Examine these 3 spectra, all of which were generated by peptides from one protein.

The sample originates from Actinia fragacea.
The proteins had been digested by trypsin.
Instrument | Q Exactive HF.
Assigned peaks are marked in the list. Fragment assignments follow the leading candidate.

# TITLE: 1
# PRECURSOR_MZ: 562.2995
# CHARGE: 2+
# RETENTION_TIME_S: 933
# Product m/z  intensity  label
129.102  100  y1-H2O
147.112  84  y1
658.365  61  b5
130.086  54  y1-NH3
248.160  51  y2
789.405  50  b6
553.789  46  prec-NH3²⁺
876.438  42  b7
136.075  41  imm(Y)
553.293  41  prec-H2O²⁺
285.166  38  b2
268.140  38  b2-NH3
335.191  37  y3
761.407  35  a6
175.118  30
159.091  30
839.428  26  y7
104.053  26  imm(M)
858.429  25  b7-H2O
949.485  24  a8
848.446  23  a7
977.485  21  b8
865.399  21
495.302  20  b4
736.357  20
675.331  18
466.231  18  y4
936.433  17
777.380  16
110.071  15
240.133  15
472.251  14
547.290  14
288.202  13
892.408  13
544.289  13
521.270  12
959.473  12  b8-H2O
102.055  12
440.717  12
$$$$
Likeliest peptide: QRPLYMSTK [high, 99%]

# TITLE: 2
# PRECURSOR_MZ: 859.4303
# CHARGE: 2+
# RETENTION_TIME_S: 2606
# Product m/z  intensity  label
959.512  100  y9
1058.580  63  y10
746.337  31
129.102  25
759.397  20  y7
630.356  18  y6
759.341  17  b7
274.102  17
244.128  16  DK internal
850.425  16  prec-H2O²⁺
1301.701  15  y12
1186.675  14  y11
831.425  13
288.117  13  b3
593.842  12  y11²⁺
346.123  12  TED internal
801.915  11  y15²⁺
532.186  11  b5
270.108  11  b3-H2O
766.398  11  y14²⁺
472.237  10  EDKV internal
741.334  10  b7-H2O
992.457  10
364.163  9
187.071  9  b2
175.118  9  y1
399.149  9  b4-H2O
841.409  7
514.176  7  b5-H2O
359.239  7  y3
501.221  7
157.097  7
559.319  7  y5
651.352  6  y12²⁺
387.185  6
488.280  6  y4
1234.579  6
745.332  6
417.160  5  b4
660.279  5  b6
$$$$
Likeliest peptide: DATEDKVTVEAAEAIR [high, 99%]

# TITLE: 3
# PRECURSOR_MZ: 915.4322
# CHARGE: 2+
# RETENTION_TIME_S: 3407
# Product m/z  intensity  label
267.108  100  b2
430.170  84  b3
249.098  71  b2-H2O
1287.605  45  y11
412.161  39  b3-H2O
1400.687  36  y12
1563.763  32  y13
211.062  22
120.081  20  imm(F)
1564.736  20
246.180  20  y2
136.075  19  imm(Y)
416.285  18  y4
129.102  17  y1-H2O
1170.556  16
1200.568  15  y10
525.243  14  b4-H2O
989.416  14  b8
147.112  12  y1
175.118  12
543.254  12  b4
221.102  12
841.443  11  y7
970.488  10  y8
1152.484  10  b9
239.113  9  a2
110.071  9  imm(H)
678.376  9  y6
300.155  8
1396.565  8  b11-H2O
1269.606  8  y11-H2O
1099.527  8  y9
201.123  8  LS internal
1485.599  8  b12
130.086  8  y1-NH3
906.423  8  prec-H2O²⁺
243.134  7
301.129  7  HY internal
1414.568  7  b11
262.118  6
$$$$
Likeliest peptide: EHYLSTEEYFDAVVK [high, 99%]

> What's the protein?
Isocitrate dehydrogenase [NADP] (LOC116303639, A0A6P8IQ88, Actinia tenebrosa).

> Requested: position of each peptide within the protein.
DATEDKVTVEAAEAIR (88-103), QRPLYMSTK (241-249), EHYLSTEEYFDAVVK (426-440).

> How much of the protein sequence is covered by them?
9% of the protein: 40 of 448 residues.